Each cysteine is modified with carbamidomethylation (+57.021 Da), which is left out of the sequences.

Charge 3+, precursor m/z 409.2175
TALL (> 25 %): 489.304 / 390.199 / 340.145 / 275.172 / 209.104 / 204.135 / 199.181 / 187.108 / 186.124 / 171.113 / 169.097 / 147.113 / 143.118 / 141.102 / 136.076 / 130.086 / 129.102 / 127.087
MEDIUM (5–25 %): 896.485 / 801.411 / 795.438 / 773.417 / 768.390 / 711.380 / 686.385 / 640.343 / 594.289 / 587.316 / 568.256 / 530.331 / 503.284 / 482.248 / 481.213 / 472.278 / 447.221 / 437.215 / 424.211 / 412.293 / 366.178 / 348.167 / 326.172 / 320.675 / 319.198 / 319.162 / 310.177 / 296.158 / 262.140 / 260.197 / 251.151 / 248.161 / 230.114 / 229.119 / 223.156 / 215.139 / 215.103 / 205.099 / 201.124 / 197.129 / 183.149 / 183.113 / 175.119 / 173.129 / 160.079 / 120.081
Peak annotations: {"129.102": "y(1)-H2O+", "130.086": "y(1)-NH3+", "147.113": "y(1)+", "186.124": "a(2)+", "187.108": "y(2)-NH3+", "204.135": "y(2)+", "275.172": "y(3)+", "320.675": "y(6)++", "340.145": "internal MAH", "366.178": "internal HID", "390.199": "y(4)+", "437.215": "internal AHID", "503.284": "y(5)+", "640.343": "y(6)+", "711.380": "y(7)+"}
Interpretation: NVGIMAHIDAGK [confident]
Modified residues: none | Calculated mass: 1224.6285 Da | Backbone bonds with an ion: 7 of 11 | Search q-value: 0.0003 | Source protein: Elongation factor G (fusA, Q8R602) | Position in protein: 12-23 | Species: Fusobacterium nucleatum | Order not fixed by the main ion series: N1-M5

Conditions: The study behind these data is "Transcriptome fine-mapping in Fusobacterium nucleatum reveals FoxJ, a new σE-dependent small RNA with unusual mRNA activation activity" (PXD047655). The sample comes from Fusobacterium nucleatum subsp. nucleatum ATCC 23726. Sample details: strain: ATCC 23726; material: cells; genome: NZ_CP028109.1. Enzyme: trypsin. The spectra come from Orbitrap Fusion, and fragmentation was by HCD.